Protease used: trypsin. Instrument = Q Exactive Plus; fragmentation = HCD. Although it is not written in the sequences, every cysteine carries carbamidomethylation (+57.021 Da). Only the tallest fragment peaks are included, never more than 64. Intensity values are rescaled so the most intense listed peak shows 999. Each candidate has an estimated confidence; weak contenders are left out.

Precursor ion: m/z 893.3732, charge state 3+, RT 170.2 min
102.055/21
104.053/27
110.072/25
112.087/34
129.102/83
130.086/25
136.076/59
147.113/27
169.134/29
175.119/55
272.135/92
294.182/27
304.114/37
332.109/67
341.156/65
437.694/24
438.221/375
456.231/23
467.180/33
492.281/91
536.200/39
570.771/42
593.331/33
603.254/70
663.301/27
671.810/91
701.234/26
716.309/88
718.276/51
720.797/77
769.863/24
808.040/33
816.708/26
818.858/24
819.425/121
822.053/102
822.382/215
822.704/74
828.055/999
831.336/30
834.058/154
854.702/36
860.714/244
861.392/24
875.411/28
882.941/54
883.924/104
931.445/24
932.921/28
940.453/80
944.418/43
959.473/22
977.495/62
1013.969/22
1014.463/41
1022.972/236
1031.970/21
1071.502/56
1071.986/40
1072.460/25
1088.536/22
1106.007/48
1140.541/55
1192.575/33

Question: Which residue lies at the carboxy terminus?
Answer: It is arginine (R).

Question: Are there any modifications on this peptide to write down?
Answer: The answer is yes: phosphorylation on S3 and phosphorylation on S21.

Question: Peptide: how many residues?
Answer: The peptide is 22 residues long.

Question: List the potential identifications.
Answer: RDS(ph)FDDRGPSLNPVLDYDHGS(ph)R (99%)

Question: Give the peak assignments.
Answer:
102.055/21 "unassigned"
104.053/27 "unassigned"
110.072/25 "imm H"
112.087/34 "imm R-NH3"
129.102/83 "unassigned"
130.086/25 "unassigned"
136.076/59 "imm Y"
147.113/27 "unassigned"
169.134/29 "unassigned"
175.119/55 "y(1)"
272.135/92 "b(2)"
294.182/27 "unassigned"
304.114/37 "unassigned"
332.109/67 "unassigned"
341.156/65 "b(3)-H3PO4"
437.694/24 "b(7)-H3PO4^2"
438.221/375 "y(4)-H3PO4"
456.231/23 "unassigned"
467.180/33 "unassigned"
492.281/91 "unassigned"
536.200/39 "y(4)"
570.771/42 "y(10)-H3PO4^2"
593.331/33 "unassigned"
603.254/70 "b(5)-H3PO4"
663.301/27 "unassigned"
671.810/91 "b(12)-H3PO4^2"
701.234/26 "b(5)"
716.309/88 "y(6)-H3PO4"
718.276/51 "b(6)-H3PO4"
720.797/77 "b(12)^2"
769.863/24 "b(14)-H3PO4^2"
808.040/33 "unassigned"
816.708/26 "unassigned"
818.858/24 "b(14)^2"
819.425/121 "unassigned"
822.053/102 "unassigned"
822.382/215 "unassigned"
822.704/74 "unassigned"
828.055/999 "unassigned"
831.336/30 "y(7)-H3PO4"
834.058/154 "unassigned"
854.702/36 "unassigned"
860.714/244 "prec-H3PO4^3"
861.392/24 "unassigned"
875.411/28 "b(15)^2"
882.941/54 "y(16)-H3PO4^2"
883.924/104 "b(16)-H3PO4^2"
931.445/24 "unassigned"
932.921/28 "b(16)^2"
940.453/80 "y(17)-H3PO4^2"
944.418/43 "y(8)-H3PO4"
959.473/22 "unassigned"
977.495/62 "unassigned"
1013.969/22 "unassigned"
1014.463/41 "b(17)^2"
1022.972/236 "b(18)-H3PO4^2"
1031.970/21 "unassigned"
1071.502/56 "y(19)-H3PO4^2"
1071.986/40 "unassigned"
1072.460/25 "unassigned"
1088.536/22 "unassigned"
1106.007/48 "unassigned"
1140.541/55 "y(10)-H3PO4"
1192.575/33 "unassigned"

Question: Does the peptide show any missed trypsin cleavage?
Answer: Yes: after R1 and R7 (2 in all).

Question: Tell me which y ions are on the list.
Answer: y1 and y4.